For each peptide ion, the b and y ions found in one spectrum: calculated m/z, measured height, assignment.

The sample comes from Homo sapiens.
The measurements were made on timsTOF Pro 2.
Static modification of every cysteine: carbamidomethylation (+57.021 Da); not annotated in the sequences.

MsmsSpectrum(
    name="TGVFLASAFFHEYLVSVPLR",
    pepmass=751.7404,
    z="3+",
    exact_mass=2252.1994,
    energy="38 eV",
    mz_array=[925.004, 998.538, 868.462, 946.572, 670.425, 258.145, 1075.615, 753.909, 832.943, 385.256, 680.375, 1359.742, 1212.674, 571.356, 1048.072, 606.840, 518.297, 484.324, 792.398, 1076.583, 894.472, 589.334, 789.427, 405.213, 783.509, 747.404],
    intensity_array=[1.000, 0.800, 0.768, 0.679, 0.518, 0.511, 0.503, 0.493, 0.457, 0.432, 0.393, 0.393, 0.332, 0.303, 0.303, 0.296, 0.264, 0.257, 0.254, 0.250, 0.229, 0.225, 0.221, 0.196, 0.179, 0.082],
    assignment=["y16++", "y17++", "y15++", "y8", "y6", "b3", "y9", "y12++", "y14++", "y3", "y11++", "y11", "y10", "y5", "y18++", "y10++", "b5", "y4", "b14++", "y19++", "b9", "b6", "y13++", "b4", "y7", "b8"]
)

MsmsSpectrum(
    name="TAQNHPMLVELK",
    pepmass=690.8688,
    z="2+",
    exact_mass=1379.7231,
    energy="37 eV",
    mz_array=[829.485, 260.197, 389.239, 552.253, 488.308, 992.498, 1080.587, 601.392, 415.194, 1234.625, 893.430, 732.432, 1208.646, 1121.541, 966.544, 780.346],
    intensity_array=[1.000, 0.516, 0.427, 0.359, 0.352, 0.338, 0.238, 0.235, 0.231, 0.221, 0.214, 0.182, 0.139, 0.117, 0.068, 0.050],
    assignment=["y7", "y2", "y3", "b5", "y4", "b9", "y9", "y5", "b4", "b11", "b8", "y6", "y10", "b10", "y8", "b7"]
)

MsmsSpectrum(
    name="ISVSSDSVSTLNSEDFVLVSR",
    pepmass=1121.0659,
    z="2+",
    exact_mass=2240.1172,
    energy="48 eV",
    mz_array=[1165.585, 361.219, 720.440, 474.303, 1278.669, 775.383, 573.372, 1466.749],
    intensity_array=[1.000, 0.829, 0.748, 0.622, 0.567, 0.559, 0.469, 0.315],
    assignment=["y10", "y3", "y6", "y4", "y11", "b8", "y5", "y13"]
)

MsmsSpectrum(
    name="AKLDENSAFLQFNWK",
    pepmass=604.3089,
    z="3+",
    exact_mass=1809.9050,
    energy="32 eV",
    mz_array=[594.303, 835.446, 829.405, 722.362, 333.192, 758.368, 982.515, 447.235, 415.206, 379.688, 976.473, 1140.584, 671.336, 428.250, 1053.552, 1217.616, 557.293, 1089.557, 870.441],
    intensity_array=[1.000, 0.814, 0.578, 0.485, 0.458, 0.269, 0.267, 0.252, 0.225, 0.201, 0.155, 0.116, 0.110, 0.097, 0.093, 0.091, 0.059, 0.019, 0.017],
    assignment=["y4", "y6", "b8", "y5", "y2", "b7", "y7", "y3", "b8++", "b7++", "b9", "y9", "b6", "b4", "y8", "b11", "b5", "b10", "y14++"]
)

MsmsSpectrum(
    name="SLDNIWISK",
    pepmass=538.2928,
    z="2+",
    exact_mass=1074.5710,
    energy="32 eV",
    mz_array=[875.462, 316.150, 729.357, 760.435, 430.193, 533.308, 543.277, 646.392],
    intensity_array=[1.000, 0.629, 0.464, 0.443, 0.428, 0.407, 0.376, 0.237],
    assignment=["y7", "b3", "b6", "y6", "b4", "y4", "b5", "y5"]
)